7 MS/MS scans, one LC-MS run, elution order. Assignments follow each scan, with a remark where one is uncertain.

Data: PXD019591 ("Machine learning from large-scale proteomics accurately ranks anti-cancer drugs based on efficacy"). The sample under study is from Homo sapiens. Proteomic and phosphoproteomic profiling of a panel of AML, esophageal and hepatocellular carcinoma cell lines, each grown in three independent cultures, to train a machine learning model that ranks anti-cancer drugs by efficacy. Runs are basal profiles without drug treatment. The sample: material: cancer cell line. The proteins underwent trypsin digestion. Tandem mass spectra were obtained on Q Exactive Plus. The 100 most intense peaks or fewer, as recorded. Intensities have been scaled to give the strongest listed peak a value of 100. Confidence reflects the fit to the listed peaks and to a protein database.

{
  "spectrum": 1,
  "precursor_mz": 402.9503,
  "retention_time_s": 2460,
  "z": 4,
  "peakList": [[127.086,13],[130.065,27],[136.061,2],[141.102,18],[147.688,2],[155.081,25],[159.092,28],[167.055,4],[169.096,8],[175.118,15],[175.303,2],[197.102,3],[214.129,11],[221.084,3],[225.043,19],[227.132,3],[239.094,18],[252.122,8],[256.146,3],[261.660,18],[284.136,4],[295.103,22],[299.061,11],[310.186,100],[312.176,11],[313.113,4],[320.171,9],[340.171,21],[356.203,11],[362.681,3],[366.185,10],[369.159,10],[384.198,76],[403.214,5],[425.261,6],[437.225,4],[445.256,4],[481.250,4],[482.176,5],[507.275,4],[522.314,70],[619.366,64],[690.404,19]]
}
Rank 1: RGST[+79.9663]PWGPAPPLHR
Assignment confidence: weak, 60%
Next best: RGS[+79.9663]TPWGPAPPLHR (very weak, 35%)
Protein: GTP-binding protein RAD (RRAD, P55042)
Organism: Homo sapiens
Interpreted peaks (best match): 127.086 internal-GP-CO; 141.102 internal-PA-CO; 155.081 internal-GP; 159.092 W immonium; 169.096 internal-PA; 175.118 y1; 197.102 b2-NH3; 214.129 b2; 261.660 y4 2+; 284.136 b3-NH3; 310.186 y5 2+; 312.176 y2; 362.681 b7-H3PO4 2+; 384.198 b4-H3PO4; 425.261 y3; 445.256 internal-PPLH; 481.250 b5-H3PO4; 482.176 b4; 522.314 y4; 619.366 y5; 690.404 y6

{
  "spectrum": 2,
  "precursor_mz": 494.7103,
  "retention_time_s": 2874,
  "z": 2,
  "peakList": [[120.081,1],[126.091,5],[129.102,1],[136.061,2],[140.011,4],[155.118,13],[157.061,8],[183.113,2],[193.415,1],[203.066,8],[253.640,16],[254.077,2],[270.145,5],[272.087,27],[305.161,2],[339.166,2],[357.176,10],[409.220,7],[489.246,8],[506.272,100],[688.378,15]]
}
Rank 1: SDS[+79.9663]LPSFR
Assignment confidence: very strong, 99%
Mass error: -0.2 ppm
Cleavages seen: 3 of 7
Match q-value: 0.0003
Protein: Microtubule-associated serine/threonine-protein kinase 4 (MAST4, O15021)
Organism: Homo sapiens
Interpreted peaks: 120.081 F immonium; 203.066 b2; 253.640 y4 2+; 272.087 b3-H3PO4; 305.161 y2-NH3; 409.220 y3; 489.246 y4-NH3; 506.272 y4; 688.378 y6-H3PO4

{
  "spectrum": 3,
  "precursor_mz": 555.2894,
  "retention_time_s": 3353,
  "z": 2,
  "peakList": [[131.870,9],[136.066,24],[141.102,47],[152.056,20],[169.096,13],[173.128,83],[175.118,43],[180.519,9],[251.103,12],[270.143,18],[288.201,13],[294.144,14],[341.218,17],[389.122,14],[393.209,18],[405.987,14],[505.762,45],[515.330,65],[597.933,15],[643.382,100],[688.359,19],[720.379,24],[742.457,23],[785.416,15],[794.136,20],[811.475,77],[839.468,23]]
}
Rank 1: SLS[+79.9663]VQNLIR
Assignment confidence: strong, 95%
Next best: S[+79.9663]LSVQNLIR (very weak, 5%)
Mass error: +0.1 ppm
Cleavages seen: 5 of 8
Protein: Potassium voltage-gated channel subfamily KQT member 5 (KCNQ5, Q9NR82)
Organism: Homo sapiens
Interpreted peaks (best match): 173.128 a2; 175.118 y1; 270.143 b3-H3PO4; 288.201 y2; 341.218 internal-NLI; 515.330 y4; 643.382 y5; 742.457 y6; 811.475 y7-H3PO4

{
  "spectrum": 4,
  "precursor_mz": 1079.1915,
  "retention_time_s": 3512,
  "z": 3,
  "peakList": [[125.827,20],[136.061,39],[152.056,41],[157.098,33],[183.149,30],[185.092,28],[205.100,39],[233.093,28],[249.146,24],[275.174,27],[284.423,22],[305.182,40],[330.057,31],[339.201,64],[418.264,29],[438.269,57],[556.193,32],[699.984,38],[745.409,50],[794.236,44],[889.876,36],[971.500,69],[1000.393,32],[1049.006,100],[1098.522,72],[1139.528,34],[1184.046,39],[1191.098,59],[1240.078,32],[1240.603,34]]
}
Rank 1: TMSPIQVLAVTGSASSPEQGRS[+79.9663]PEPTEISAK
Assignment confidence: very weak, 25%
Next best: TMSPIQVLAVTGSASS[+79.9663]PEQGRSPEPTEISAK (very weak, 20%); TMSPIQVLAVTGSAS[+79.9663]SPEQGRSPEPTEISAK (very weak, 5%); something unlisted (weak, 50%)
Interpreted peaks (best match): 205.100 a2; 233.093 b2; 305.182 y3; 339.201 internal-PIQ; 418.264 y4; 438.269 internal-PIQV; 745.409 y7; 971.500 y9; 1139.528 y22-NH3 2+; 1191.098 y24-H3PO4 2+; 1240.078 y24 2+

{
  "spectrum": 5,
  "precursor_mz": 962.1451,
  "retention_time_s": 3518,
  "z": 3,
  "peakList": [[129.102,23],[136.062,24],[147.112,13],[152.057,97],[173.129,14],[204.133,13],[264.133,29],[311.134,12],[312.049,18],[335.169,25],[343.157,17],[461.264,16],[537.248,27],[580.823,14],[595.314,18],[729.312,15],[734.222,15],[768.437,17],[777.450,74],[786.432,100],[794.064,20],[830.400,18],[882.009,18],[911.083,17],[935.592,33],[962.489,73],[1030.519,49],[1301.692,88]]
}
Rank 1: KKYDLES[+79.9663]ASAILPSSAIEDPDLGSLGK
Assignment confidence: very weak, 30%
Next best: KKYDLESAS[+79.9663]AILPSSAIEDPDLGSLGK (very weak, 30%); KKYDLESASAILPS[+79.9663]SAIEDPDLGSLGK (very weak, 10%); KKYDLESASAILPSS[+79.9663]AIEDPDLGSLGK (very weak, 10%); something unlisted (very weak, 20%)
Protein: Rab11 family-interacting protein 5 (RAB11FIP5, Q9BXF6)
Organism: Homo sapiens
Interpreted peaks (best match): 129.102 b2 2+; 147.112 y1; 204.133 y2; 343.157 internal-PSSA; 461.264 y5; 786.432 y8; 1301.692 b12-H3PO4

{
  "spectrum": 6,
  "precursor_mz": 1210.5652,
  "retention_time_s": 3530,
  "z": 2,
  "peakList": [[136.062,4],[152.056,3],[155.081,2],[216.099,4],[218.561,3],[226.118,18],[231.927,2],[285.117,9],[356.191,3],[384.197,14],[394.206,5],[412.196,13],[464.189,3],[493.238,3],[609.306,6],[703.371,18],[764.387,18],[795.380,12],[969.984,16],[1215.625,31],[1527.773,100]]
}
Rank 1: SQS[+79.9663]VPGAWPGASPLSSQPLSGSSR
Assignment confidence: strong, 85%
Next best: S[+79.9663]QSVPGAWPGASPLSSQPLSGSSR (very weak, 5%)
Mass error: -0.4 ppm
Cleavages seen: 6 of 23
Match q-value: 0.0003
Protein: Tensin-1 (TNS1, Q9HBL0)
Organism: Homo sapiens
Interpreted peaks (best match): 155.081 internal-PG; 216.099 b2; 226.118 internal-QP; 285.117 b3-H3PO4; 412.196 internal-PGAW; 493.238 y5; 609.306 b7-H3PO4; 703.371 y7; 764.387 y16 2+; 795.380 b8-H3PO4; 969.984 y20 2+; 1215.625 y12; 1527.773 y16

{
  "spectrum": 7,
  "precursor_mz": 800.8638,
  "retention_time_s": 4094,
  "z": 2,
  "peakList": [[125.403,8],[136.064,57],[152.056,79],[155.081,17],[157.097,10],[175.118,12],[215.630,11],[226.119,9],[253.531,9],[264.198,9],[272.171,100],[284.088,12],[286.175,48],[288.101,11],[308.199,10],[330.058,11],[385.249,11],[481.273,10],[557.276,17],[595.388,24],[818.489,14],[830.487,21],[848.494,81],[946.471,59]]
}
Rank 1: GVS[+79.9663]MSLPSS[+79.9663]PLLPR
Assignment confidence: weak, 45%
Next best: GVSMS[+79.9663]LPSS[+79.9663]PLLPR (weak, 40%); GVS[+79.9663]MSLPS[+79.9663]SPLLPR (very weak, 5%); GVSMS[+79.9663]LPS[+79.9663]SPLLPR (very weak, 5%)
Protein: Protein TANC1 (TANC1, Q9C0D5)
Organism: Homo sapiens
Interpreted peaks (best match): 157.097 b2; 175.118 y1; 226.119 b3-H3PO4; 272.171 y2; 385.249 y3; 557.276 b6-H3PO4; 595.388 y5; 848.494 y8-H3PO4; 946.471 y8